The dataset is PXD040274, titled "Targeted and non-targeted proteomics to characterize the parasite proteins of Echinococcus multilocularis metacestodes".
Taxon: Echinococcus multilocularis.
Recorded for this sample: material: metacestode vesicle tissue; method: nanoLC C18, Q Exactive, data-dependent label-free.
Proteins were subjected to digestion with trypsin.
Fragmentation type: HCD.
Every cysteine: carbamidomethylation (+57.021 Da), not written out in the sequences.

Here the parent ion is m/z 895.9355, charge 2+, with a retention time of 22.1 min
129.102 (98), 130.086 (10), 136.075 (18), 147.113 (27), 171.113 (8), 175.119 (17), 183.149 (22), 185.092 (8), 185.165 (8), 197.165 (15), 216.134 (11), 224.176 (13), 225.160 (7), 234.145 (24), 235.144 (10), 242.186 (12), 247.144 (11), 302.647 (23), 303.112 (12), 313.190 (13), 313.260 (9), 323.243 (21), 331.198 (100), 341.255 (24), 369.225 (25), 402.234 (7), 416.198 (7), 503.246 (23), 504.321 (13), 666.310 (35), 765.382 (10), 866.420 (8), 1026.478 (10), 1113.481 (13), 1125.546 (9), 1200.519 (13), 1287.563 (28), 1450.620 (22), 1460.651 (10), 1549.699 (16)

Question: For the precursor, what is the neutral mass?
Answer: 1789.856 Da, found by subtracting 1.00728 from the m/z and multiplying the difference by 2.

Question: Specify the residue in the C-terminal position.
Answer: Lysine (K).

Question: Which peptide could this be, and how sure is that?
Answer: KLVYSSSCTVYGDPSK
Probability correct: 99%
Not ruled out: none close

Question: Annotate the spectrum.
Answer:
* 147.113 = y1
* 234.145 = y2
* 331.198 = y3
* 503.246 = y5
* 666.310 = y6
* 765.382 = y7
* 866.420 = y8
* 1113.481 = y10
* 1200.519 = y11
* 1287.563 = y12
* 1450.620 = y13
* 1549.699 = y14
* 242.186 = b2
* 341.255 = b3
* 504.321 = b4
* 1026.478 = b9
* 1125.546 = b10
* 1460.651 = b13
* 129.102 = y1-H2O
* 130.086 = y1-NH3
* 216.134 = y2-H2O
* 313.190 = y3-H2O
* 224.176 = b2-H2O
* 225.160 = b2-NH3
* 323.243 = b3-H2O
* 313.260 = a3
* 185.092 = internal PS
* 136.075 = Imm-Y

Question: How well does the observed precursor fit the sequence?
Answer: Against the calculated m/z of 895.9351, the error is +0.4 ppm.